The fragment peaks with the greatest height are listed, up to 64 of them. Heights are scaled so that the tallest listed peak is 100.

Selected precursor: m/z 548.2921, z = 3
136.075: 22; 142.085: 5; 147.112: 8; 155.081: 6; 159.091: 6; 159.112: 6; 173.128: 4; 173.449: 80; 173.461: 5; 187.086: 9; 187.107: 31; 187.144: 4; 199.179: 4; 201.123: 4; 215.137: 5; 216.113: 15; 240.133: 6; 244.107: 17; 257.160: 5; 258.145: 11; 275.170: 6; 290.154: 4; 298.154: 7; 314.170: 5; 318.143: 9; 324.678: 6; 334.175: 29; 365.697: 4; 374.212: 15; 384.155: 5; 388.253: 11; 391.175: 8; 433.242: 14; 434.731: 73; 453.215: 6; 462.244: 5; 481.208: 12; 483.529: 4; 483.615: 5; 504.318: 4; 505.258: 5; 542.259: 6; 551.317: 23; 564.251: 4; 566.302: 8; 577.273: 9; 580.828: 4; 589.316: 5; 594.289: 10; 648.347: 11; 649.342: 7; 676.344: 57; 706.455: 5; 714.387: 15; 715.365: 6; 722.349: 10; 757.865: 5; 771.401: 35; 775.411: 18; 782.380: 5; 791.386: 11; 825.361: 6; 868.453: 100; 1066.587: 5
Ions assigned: {"y1 +K": 147.112, "y2 +Q": 275.170, "y3 +L": 388.253, "y4 +Y": 551.317, "y6 +GY": 771.401, "y7 +P": 868.453, "y7++": 434.731, "y9 +VV": 1066.587, "b2 +GW": 244.107, "b3 +F": 391.175, "b4 +K[+58.0055]": 577.273, "b5 +V": 676.344, "b6 +V": 775.411, "y2-H2O": 257.160, "y2-NH3": 258.145, "a2": 216.113, "a5": 648.347, "PG internal": 155.081, "PGY internal": 318.143, "FK[+58.0055] internal": 334.175, "GYY internal": 384.155, "FK[+58.0055]V internal": 433.242, "PGYY internal": 481.208, "PGYYL internal": 594.289, "PGYYLQ internal": 722.349, "immonium Y": 136.075, "immonium W": 159.091}
Candidate sequences:
1) GWFK[+58.0055]VVPGYYLQK: 75%
Precursor neutral mass: 1641.854 Da

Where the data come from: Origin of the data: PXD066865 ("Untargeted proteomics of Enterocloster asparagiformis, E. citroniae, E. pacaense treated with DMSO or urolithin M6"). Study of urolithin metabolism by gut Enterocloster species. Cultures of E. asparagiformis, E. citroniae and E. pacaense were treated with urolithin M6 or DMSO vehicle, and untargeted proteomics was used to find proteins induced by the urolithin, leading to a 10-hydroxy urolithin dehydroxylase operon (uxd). Digest: trypsin. MS/MS acquired on Orbitrap Fusion.